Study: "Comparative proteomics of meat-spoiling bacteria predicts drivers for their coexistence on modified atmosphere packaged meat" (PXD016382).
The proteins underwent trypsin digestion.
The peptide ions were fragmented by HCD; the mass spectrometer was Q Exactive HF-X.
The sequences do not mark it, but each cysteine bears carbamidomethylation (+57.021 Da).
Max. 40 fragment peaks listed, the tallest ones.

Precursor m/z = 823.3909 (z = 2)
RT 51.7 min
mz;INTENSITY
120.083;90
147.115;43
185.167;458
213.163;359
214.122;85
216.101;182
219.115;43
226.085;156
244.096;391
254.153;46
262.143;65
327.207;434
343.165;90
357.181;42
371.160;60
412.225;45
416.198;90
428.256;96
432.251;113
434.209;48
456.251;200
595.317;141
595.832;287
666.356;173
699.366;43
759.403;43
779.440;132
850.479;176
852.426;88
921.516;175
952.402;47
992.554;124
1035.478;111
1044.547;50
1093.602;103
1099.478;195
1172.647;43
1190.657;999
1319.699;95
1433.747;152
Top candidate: FANTIFESM(+15.99)WNNR [probable, 90%]
PTMs: oxidation on M9
Molecular formula: C73H104N20O22S
Explained intensity: 8%
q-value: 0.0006
Protein's organism: Carnobacterium divergens
Neutral mass: 1644.767 Da
Fragment matches:
952.402 → y7
1099.478 → y8
219.115 → b2
434.209 → b4
416.198 → b4-H2O
120.083 → imm(F)